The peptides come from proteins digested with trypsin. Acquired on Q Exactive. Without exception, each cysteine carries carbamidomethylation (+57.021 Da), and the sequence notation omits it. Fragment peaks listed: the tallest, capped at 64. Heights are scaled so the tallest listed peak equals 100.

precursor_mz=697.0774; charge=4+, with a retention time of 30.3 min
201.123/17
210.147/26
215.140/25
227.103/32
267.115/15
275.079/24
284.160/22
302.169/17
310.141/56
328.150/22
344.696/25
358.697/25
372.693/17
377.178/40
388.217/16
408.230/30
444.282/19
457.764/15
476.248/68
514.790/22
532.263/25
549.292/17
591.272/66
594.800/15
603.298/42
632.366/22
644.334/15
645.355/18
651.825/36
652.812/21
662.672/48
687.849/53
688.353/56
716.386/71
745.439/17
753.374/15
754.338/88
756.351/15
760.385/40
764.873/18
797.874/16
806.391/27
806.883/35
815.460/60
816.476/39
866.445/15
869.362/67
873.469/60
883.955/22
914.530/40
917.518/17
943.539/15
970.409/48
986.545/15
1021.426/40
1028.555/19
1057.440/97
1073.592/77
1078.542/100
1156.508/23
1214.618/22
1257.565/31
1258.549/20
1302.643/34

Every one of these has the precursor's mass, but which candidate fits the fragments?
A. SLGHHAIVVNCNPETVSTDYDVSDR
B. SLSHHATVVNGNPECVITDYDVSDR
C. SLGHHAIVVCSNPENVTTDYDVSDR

The peptide is SLGHHAIVVNCNPETVSTDYDVSDR (A).

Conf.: confident
Interpreted peaks:
377.178	y_3
476.248	y_4
591.272	y_5
754.338	y_6
869.362	y_7
970.409	y_8
1057.440	y_9
1156.508	y_10
1257.565	y_11
201.123	b_2
532.263	b_5
603.298	b_6
716.386	b_7
358.697	b_7++
815.460	b_8
408.230	b_8++
914.530	b_9
457.764	b_9++
1028.555	b_10
514.790	b_10++
594.800	b_11++
1302.643	b_12
651.825	b_12++
764.873	b_14++
756.351	b_14-NH3++
806.391	b_15-H2O++
806.883	b_15-NH3++
227.103	PE internal
275.079	NC internal
310.141	PET-H2O internal
328.150	PET internal